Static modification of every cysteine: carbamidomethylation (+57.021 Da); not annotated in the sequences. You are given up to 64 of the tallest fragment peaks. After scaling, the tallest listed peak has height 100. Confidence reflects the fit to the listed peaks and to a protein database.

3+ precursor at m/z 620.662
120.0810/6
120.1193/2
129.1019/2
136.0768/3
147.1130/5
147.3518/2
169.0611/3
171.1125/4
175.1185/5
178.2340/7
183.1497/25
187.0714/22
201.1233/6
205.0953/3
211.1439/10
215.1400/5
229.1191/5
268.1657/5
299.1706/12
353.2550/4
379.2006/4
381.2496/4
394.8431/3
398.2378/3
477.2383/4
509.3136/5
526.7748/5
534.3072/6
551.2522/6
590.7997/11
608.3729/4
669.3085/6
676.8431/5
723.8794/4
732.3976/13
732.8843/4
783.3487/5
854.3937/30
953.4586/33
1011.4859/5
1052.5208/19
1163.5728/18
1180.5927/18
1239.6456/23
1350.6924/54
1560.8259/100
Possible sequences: {"EGLPIGIQVVANHNQDR": "very high, 99%"}
Mods: none | Molecular formula: C79H130N26O26 | Matched intensity: 79% | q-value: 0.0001 | Source protein: Fatty-acid amide hydrolase 2-B (LOC113492604, A0A7E5VCC2)
Fragment matches:
120.0810/6 unassigned
120.1193/2 unassigned
129.1019/2 unassigned
136.0768/3 unassigned
147.1130/5 unassigned
147.3518/2 unassigned
169.0611/3 b2-18
171.1125/4 internal GL
175.1185/5 y1
178.2340/7 unassigned
183.1497/25 internal LP-28
187.0714/22 b2
201.1233/6 unassigned
205.0953/3 unassigned
211.1439/10 internal LP
215.1400/5 unassigned
229.1191/5 unassigned
268.1657/5 internal GLP
299.1706/12 internal GIQ
353.2550/4 unassigned
379.2006/4 b4-18
381.2496/4 internal GLPI
394.8431/3 unassigned
398.2378/3 unassigned
477.2383/4 y8(2+)
509.3136/5 internal PIGIQ
526.7748/5 y9(2+)
534.3072/6 unassigned
551.2522/6 unassigned
590.7997/11 y10(2+)
608.3729/4 unassigned
669.3085/6 y5
676.8431/5 unassigned
723.8794/4 y13-17(2+)
732.3976/13 y13(2+)
732.8843/4 unassigned
783.3487/5 y6
854.3937/30 y7
953.4586/33 y8
1011.4859/5 unassigned
1052.5208/19 y9
1163.5728/18 y10-17
1180.5927/18 y10
1239.6456/23 unassigned
1350.6924/54 y12
1560.8259/100 y14

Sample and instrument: Species in the dataset: Spodoptera frugiperda and Trichoplusia ni. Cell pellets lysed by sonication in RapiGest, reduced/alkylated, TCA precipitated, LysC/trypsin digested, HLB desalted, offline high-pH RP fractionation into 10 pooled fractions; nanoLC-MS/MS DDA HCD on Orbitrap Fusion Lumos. Experimental condition: strain: High Five; material: cells; extract: tryptic peptides, high pH reversed-phase prefractionated; method: MaxQuant Andromeda peak list, HCD FTMS. The digesting enzyme was trypsin. Fragments with a clear isotope pattern were recalculated as singly charged ions.